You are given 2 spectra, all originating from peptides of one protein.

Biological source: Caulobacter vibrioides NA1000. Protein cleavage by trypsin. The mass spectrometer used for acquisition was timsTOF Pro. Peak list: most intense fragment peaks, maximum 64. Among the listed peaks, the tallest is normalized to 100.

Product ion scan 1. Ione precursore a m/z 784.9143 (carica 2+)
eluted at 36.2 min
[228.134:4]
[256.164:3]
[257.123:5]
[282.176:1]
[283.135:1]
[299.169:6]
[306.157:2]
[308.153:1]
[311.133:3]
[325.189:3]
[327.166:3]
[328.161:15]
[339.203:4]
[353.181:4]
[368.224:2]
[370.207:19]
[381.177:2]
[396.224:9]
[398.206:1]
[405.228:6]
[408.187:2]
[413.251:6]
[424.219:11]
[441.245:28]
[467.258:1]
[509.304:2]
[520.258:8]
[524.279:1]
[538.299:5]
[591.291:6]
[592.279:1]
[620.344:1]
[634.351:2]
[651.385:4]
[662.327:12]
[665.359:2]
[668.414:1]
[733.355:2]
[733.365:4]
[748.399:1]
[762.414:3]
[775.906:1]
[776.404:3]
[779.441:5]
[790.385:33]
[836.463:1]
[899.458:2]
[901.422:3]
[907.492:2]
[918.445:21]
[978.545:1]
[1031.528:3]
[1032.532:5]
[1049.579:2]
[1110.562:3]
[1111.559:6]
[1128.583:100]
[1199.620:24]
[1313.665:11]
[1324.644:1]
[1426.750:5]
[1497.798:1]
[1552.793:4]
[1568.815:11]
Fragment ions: 306.157 [y2], 405.228 [y3], 520.258 [y4], 591.291 [y5], 662.327 [y6], 733.365 [y7], 790.385 [y8], 918.445 [y9], 1031.528 [y10], 1128.583 [y11], 1199.620 [y12], 1313.665 [y13], 1426.750 [y14], 1497.798 [y15], 256.164 [b3], 370.207 [b4], 441.245 [b5], 538.299 [b6], 651.385 [b7], 779.441 [b8], 836.463 [b9], 907.492 [b10], 978.545 [b11], 1049.579 [b12], 901.422 [y9-NH3], 1110.562 [y11-H2O], 1111.559 [y11-NH3], 353.181 [b4-NH3], 424.219 [b5-NH3], 634.351 [b7-NH3], 762.414 [b8-NH3], 413.251 [a5], 775.906 [parent-H2O^2], 776.404 [parent-NH3^2], 1568.815 [parent], 228.134 [int. IN], 257.123 [int. QGA], 299.169 [int. AIN], 328.161 [int. QGAA], 339.203 [int. PIQ], 396.224 [int. INAP], 467.258 [int. PIQGA]
What it could be:
  AAINAPIQGAAADVMR - 99%

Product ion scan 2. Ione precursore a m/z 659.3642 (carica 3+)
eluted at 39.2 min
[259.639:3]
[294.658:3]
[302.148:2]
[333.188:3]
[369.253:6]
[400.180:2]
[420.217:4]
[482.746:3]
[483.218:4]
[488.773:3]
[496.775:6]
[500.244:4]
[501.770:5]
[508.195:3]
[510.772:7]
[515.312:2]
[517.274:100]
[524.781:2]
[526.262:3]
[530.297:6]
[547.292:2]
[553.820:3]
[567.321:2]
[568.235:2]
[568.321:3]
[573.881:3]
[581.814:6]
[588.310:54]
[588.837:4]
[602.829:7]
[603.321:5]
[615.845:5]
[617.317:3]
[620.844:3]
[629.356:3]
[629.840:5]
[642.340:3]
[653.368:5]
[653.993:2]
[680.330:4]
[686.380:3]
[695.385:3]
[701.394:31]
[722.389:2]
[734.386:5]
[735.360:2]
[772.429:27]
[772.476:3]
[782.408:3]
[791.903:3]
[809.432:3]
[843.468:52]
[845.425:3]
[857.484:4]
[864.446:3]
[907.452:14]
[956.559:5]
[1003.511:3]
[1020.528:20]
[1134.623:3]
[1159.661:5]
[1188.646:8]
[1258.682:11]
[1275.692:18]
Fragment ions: 333.188 [y3], 420.217 [y4], 517.274 [y5], 588.310 [y6], 294.658 [y6^2], 701.394 [y7], 772.429 [y8], 843.468 [y9], 956.559 [y10], 907.452 [b8], 1020.528 [b9], 510.772 [b9^2], 602.829 [b11^2], 1275.692 [b12], 500.244 [y5-NH3], 1003.511 [b9-NH3], 501.770 [b9-H2O^2], 1258.682 [b12-NH3], 629.840 [b12-NH3^2], 686.380 [b13-NH3^2], 653.368 [parent-H2O^3]
What it could be:
  LKGTYTENLIAAIAPSTGR - 99%

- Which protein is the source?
  DNA polymerase I (polA, A0A0H3CCK5).

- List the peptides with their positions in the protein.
  LKGTYTENLIAAIAPSTGR (667-685), AAINAPIQGAAADVMR (873-888).

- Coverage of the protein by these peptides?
  The coverage comes to 35 of 963 residues, or 4%.